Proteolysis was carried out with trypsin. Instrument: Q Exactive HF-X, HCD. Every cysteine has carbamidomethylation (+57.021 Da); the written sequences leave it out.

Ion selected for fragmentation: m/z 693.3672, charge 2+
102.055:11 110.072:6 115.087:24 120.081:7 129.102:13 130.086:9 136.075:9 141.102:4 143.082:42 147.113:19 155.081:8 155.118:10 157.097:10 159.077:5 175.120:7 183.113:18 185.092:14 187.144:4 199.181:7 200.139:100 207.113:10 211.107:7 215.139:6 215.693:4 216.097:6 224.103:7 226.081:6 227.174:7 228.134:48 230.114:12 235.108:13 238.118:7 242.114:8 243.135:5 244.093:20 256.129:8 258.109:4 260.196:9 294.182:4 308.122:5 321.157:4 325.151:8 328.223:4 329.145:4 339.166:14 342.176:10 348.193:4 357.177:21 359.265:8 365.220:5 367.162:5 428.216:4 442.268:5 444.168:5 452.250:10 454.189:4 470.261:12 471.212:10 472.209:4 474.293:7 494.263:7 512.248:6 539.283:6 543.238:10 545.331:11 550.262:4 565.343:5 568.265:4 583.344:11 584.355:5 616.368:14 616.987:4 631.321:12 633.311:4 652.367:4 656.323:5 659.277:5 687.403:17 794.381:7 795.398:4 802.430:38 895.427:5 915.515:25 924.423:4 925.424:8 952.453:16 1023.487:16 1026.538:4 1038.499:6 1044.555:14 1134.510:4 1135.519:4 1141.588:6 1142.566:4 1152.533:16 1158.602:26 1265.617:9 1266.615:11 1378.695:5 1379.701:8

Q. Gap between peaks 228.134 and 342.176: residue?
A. The observed gap, 114.042, agrees with the residue mass of asparagine (N), 114.043.

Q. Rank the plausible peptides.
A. NLNELDAAADVIK
Probability correct: 99%

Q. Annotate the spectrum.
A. 102.055 is Imm-E, 129.102 is y1-H2O, 130.086 is y1-NH3, 147.113 is y1, 200.139 is a2, 211.107 is b2-NH3, 228.134 is b2, 258.109 is internal DAA, 260.196 is y2, 325.151 is b3-NH3, 329.145 is internal DAAA, 339.166 is internal LNE-H2O, 342.176 is b3, 357.177 is internal LNE, 359.265 is y3, 454.189 is b4-NH3, 470.261 is internal LNEL, 474.293 is y4, 545.331 is y5, 616.368 is y6, 687.403 is y7, 802.430 is y8, 915.515 is y9, 1026.538 is y10-H2O, 1044.555 is y10, 1158.602 is y11

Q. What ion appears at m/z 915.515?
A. Peak m/z 915.515 -> y9: the last 9 residues (LDAAADVIK), charge 1+.

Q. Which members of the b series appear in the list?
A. b2 and b3.

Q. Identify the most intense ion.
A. The annotation at m/z 200.139 is a2, which stands for the first 2 residues (NL), charge 1+, minus CO.

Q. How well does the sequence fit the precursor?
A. The calculated m/z equals 693.3672; accordingly, the error equals 0.0 ppm.